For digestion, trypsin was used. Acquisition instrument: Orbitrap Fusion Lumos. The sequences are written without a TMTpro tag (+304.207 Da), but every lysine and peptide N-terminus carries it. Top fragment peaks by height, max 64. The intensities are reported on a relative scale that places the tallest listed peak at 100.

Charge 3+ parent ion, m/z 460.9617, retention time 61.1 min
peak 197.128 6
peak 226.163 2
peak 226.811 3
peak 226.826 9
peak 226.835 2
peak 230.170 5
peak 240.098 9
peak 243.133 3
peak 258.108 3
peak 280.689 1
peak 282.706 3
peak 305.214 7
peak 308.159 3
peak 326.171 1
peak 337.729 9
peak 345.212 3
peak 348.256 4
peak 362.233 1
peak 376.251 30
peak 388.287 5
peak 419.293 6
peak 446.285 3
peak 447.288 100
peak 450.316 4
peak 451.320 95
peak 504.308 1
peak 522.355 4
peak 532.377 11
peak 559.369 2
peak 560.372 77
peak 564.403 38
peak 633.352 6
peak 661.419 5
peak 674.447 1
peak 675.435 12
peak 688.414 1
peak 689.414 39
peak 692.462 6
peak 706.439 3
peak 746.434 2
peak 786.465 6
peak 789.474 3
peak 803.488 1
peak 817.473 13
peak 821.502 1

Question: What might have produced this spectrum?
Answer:
1. AALEQLK | good, 95%

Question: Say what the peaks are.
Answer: {"b2": 447.29, "y1": 451.32, "b3": 560.37, "b4": 689.41, "y2": 564.40, "b1": 376.25, "b5": 817.47, "y3-NH3": 675.44, "a3": 532.38, "int EQ-H2O": 240.10, "cleaved tag": 305.21, "a2": 419.29, "y3": 692.46, "a4": 661.42, "a1": 348.26, "y2^2+": 282.71, "a5": 789.47, "int EQ": 258.11, "int LE": 243.13, "y1^2+": 226.16, "y3-H2O": 674.45, "y4-H2O": 803.49, "y4": 821.50}

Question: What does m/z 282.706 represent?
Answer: The identity of the m/z 282.706 peak is y2^2+: the last 2 residues (LK), charge 2+.

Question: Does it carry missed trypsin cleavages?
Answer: There are none.

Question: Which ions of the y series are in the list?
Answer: y1, y2, y3 and y4.